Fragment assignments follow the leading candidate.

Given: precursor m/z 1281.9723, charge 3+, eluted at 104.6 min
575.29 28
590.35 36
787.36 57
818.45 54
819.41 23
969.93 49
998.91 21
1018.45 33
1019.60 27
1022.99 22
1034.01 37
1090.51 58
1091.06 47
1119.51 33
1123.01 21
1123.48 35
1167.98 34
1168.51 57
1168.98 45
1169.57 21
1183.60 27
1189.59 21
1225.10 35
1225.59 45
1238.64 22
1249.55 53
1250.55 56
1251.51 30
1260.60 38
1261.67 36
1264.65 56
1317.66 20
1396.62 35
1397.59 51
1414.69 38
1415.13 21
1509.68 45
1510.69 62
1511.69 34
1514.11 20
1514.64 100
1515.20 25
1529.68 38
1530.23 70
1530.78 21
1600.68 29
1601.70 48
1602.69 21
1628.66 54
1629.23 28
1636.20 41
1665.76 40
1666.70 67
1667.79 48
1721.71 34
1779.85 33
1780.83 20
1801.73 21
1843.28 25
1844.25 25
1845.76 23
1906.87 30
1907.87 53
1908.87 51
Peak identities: y5 (575.29), b3 (590.35), y7 (787.36), b5 (818.45), b5 isotope (819.41), b18²⁺ (969.93), b7 (1018.45), y19²⁺ (1022.99), b20²⁺ (1034.01), b21²⁺ (1090.51), y21²⁺ (1123.01), b23²⁺ (1168.51), b10 (1189.59), b24²⁺ (1225.10), y11 (1249.55), b11 (1260.60), b11 isotope (1261.67), b12 (1317.66), y12 (1396.62), b13 (1414.69), y13 (1509.68), y31²⁺ (1514.11), b29²⁺ (1529.68), b15 (1600.68), y15 (1665.76), y18 (1906.87)
ID: [+304.2071]-VADLDAEGGGAGPADTVHGALGVLFGEFEPDEIASR
Confidence: probable
Formula: C162[13C]7H260N42[15N]2O58 | Calculated monoisotopic mass: 3842.8924 Da | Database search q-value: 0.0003 | Protein match: Uncharacterized protein (KY5_1505c, A0A291Q4U5) | Position in protein: 113-148 | Organism: Streptomyces formicae | Precursor neutral mass: 3842.895 Da | Residues whose order the peaks leave open: V1-D3, L4-D5, A6-E7, A14-D15, T16-V17, G19-A20, G22-V23, G26-E29, P30-D31, E32-R36

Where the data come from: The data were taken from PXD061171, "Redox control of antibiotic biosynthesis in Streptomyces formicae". organism=Streptomyces formicae. The proteins underwent trypsin digestion. Instrument and fragmentation method: Orbitrap Eclipse, CID. MS2 resolution: low (0.5 m/z tolerance).